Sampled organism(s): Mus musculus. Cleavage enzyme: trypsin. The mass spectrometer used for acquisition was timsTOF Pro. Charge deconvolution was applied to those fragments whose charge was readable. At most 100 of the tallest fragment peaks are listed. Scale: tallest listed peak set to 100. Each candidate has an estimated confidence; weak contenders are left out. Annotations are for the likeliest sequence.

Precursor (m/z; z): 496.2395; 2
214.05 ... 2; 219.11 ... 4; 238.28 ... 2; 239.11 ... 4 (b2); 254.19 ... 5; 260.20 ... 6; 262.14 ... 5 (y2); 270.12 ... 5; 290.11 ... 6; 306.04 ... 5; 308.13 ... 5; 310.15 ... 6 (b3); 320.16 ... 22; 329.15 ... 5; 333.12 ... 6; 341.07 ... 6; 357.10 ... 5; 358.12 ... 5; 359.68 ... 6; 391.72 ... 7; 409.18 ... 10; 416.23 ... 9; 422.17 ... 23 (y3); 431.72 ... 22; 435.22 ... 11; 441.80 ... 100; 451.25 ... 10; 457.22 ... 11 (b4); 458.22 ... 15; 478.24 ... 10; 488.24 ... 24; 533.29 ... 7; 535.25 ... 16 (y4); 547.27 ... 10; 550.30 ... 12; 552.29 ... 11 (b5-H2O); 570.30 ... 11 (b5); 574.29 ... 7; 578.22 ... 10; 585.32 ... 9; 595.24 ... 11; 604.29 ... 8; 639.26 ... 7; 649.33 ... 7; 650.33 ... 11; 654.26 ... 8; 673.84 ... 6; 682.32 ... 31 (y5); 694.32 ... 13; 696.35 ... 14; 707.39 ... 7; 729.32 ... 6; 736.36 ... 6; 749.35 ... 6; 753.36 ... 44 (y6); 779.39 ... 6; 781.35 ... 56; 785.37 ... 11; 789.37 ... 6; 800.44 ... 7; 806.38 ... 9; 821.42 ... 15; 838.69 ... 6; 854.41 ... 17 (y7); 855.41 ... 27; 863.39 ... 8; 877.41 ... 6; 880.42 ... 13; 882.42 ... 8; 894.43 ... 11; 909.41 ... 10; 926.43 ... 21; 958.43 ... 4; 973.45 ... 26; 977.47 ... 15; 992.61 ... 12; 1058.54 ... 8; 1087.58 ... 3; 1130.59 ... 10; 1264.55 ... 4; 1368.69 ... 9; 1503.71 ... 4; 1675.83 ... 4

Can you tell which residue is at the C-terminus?
K, lysine.

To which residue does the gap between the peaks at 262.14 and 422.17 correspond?
Peak-to-peak difference 160.03; matches cysteine (C) with carbamidomethylation, residue mass 160.03.

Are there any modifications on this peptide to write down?
Yes, this peptide has carbamidomethylation on C6.

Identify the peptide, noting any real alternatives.
HTAFIC[Carbamidomethyl]DK (99%)

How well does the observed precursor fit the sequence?
The error is +5.2 ppm relative to the theoretical m/z of 496.2369.

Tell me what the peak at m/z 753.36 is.
m/z 753.36 corresponds to y6, i.e. the last 6 residues (AFICDK), charge 1+.